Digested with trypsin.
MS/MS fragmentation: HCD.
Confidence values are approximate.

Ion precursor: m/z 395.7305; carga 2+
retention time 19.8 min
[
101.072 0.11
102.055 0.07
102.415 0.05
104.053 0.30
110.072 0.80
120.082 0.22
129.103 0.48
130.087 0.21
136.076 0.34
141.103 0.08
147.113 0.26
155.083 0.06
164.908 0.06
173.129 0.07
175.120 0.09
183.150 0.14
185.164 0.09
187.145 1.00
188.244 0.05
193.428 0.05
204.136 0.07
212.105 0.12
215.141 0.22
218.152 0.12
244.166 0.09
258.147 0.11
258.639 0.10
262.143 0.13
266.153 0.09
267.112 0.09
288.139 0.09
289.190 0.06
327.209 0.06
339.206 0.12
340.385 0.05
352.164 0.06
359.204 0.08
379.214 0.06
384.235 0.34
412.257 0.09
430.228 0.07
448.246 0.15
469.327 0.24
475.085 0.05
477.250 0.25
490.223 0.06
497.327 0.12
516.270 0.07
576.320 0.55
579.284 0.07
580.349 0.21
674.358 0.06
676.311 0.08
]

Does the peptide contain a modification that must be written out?
No, nothing to report.

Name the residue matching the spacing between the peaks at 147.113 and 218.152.
The step is 71.039; alanine (A) has residue mass 71.037 and matches it.

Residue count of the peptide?
8 residues.

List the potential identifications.
TLVGMAAK (99%)

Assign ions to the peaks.
104.05 = immonium M; 129.10 = y1-H2O; 130.09 = y1-NH3; 147.11 = y1; 187.15 = a2; 215.14 = b2; 218.15 = y2; 288.14 = VGM internal; 289.19 = y3; 477.25 = y5; 576.32 = y6

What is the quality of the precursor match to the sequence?
Calculated m/z 395.7282 implies an error of +5.8 ppm.

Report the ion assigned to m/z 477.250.
m/z 477.250: y5, the last 5 residues (GMAAK), charge 1+.